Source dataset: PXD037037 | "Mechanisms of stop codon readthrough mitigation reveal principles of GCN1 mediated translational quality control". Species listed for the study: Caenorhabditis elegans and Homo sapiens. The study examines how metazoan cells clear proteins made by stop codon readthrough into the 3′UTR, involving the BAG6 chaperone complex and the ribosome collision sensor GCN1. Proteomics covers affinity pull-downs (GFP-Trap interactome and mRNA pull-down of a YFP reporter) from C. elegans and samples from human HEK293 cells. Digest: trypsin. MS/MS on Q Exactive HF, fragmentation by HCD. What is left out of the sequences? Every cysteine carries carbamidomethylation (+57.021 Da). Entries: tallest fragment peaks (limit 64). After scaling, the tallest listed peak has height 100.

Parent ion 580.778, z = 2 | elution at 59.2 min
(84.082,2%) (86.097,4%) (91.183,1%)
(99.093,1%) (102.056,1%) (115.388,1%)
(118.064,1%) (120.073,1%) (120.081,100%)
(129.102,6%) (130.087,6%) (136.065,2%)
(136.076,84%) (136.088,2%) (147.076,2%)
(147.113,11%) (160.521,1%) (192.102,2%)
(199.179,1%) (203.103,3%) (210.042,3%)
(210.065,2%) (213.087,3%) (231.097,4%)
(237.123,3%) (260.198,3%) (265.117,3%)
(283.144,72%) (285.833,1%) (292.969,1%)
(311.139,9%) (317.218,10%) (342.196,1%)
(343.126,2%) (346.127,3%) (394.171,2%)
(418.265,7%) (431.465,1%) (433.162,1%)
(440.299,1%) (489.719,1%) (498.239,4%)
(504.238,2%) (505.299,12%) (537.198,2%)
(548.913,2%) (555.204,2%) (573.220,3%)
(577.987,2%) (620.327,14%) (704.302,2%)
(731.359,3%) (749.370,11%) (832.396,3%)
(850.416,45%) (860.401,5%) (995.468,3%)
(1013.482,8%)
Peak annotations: imm. F (120.08) | imm. Y (136.08) | a2 (283.14) | y8 (850.42) | y6 (620.33) | y5 (505.30) | y1 (147.11) | y7 (749.37) | y3 (317.22) | b2 (311.14) | y9 (1013.48) | y4 (418.27) | y1-H2O (129.10) | y1-NH3 (130.09) | internal-TE (231.10) | y9-H2O 2+ (498.24) | imm. L/I (86.10) | internal-TE-CO (203.10) | y2 (260.20) | internal-TED (346.13) | y7-H2O (731.36) | internal-YT-CO (237.12) | y9-H2O (995.47) | internal-TE-H2O (213.09) | internal-YT (265.12) | y8-H2O (832.40) | imm. K-NH3 (84.08) | imm. E (102.06)
Possible identities:
#1 FYTEDSTGLK 0.99
Modified residues: none
Explained intensity: 89%
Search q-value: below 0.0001
Organism: Caenorhabditis elegans
Observed mass: 1159.541 Da
Order taken from the database: none